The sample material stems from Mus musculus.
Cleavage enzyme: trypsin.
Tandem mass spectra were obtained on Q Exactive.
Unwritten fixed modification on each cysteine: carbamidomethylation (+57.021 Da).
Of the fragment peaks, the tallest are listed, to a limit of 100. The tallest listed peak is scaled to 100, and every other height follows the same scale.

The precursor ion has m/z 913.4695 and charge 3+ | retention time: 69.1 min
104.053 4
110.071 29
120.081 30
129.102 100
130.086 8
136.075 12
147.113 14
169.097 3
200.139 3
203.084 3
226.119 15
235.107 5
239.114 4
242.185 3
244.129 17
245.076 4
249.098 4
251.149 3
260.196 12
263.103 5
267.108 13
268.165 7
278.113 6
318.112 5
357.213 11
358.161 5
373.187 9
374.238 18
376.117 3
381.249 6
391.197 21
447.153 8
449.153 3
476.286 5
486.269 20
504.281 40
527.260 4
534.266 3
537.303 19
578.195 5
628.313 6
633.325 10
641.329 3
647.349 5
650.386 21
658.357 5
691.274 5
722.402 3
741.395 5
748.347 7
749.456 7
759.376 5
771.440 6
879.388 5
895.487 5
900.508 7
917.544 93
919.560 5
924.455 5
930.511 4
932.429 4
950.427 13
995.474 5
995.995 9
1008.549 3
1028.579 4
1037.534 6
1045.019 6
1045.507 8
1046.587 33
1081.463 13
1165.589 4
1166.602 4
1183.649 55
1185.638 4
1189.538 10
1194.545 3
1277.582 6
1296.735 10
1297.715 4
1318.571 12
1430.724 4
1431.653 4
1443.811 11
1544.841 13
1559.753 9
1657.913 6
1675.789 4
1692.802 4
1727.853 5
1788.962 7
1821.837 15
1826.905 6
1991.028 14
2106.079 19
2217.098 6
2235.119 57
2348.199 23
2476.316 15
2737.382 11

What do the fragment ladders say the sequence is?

The precursor ion at m/z 913.4695 carries charge 3+, so its neutral mass is 2737.387 Da.

y series, reading in from the C-terminus, initial value water plus a proton (19.018):
y1 147.113: +128.095 = K
y2 260.196: +113.083 = L/I
y3 374.238: +114.042 = N
y4 537.303: +163.065 = Y
y5 650.386: +113.083 = L/I
y6 749.456: +99.070 = V
y8 917.544: +168.088 = a gap that may be A + P (this step gives no order)
y9 1046.587: +129.043 = E
y10 1183.649: +137.062 = H
y11 1296.735: +113.086 = L/I
y12 1443.811: +147.076 = F
y13 1544.841: +101.030 = T
y14 1657.913: +113.072 = L/I
y15 1788.962: +131.049 = M
y17 1991.028: +202.066 = a gap that may be A + M, or D + S (this step gives no order)
y? 2348.199: +357.171 = a gap, left open
From: last y ion; to: whole peptide (MH+); difference: 390.19 = a gap, left open

Reading from the N-terminal end, the b series starts at a proton (1.007):
b2 263.103: +262.096 = a gap that may be D + F, or M + M (this step gives no order)
b3 391.197: +128.094 = K
b4 504.281: +113.084 = L/I
b5 633.325: +129.044 = E
b6 748.347: +115.022 = D
b7 879.388: +131.041 = M
b8 950.427: +71.039 = A
b9 1081.463: +131.036 = M
b10 1194.545: +113.082 = L/I
b? 1692.802: +498.257 = a gap, left open
b? 1821.837: +129.035 = E

Partial sequence: [262.096 Da]KLEDMAMLTFLHE[168.088 Da]VLYNLK. Read L as L or I.

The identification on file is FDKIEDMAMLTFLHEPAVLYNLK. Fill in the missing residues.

262.096 = FD (calculated 262.095)
168.088 = PA (calculated 168.090)
Whole peptide: calculated 2737.386 Da, measured 2737.387.

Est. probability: 99%
Peak identities:
- M immonium, 104.053
- H immonium, 110.071
- F immonium, 120.081
- y1-18, 129.102
- y1-17, 130.086
- Y immonium, 136.075
- y1, 147.113
- PA internal, 169.097
- MA internal, 203.084
- a2, 235.107
- HE-28 internal, 239.114
- y2-18, 242.185
- b4-17^2+, 244.129
- ED internal, 245.076
- HE-18 internal, 249.098
- LH internal, 251.149
- y2, 260.196
- b2, 263.103
- HE internal, 267.108
- PAV internal, 268.165
- YN internal, 278.113
- DMA internal, 318.112
- y3-17, 357.213
- IED internal, 358.161
- b3-18, 373.187
- y3, 374.238
- EDM internal, 376.117
- PAVL internal, 381.249
- b3, 391.197
- EDMA internal, 447.153
- DMAM internal, 449.153
- a4, 476.286
- b4-18, 486.269
- b4, 504.281
- FLHE internal, 527.260
- y4, 537.303
- b5, 633.325
- y5, 650.386
- PAVLYN internal, 658.357
- y12^2+, 722.402
- b6, 748.347
- y6, 749.456
- b7, 879.388
- y8-17, 900.508
- y8, 917.544
- y16^2+, 930.511
- b8-18, 932.429
- b8, 950.427
- b17^2+, 995.474
- y9-18, 1028.579
- b18^2+, 1045.019
- y9, 1046.587
- b9, 1081.463
- y20-18^2+, 1165.589
- y10-17, 1166.602
- y10, 1183.649
- b10, 1194.545
- b11-18, 1277.582
- y11, 1296.735
- y12, 1443.811
- y13, 1544.841
- y14, 1657.913
- b14-17, 1675.789
- b14, 1692.802
- y15, 1788.962
- b15, 1821.837
- y17, 1991.028
- y18, 2106.079
- y19-18, 2217.098
- y19, 2235.119
- y20, 2348.199
- y21, 2476.316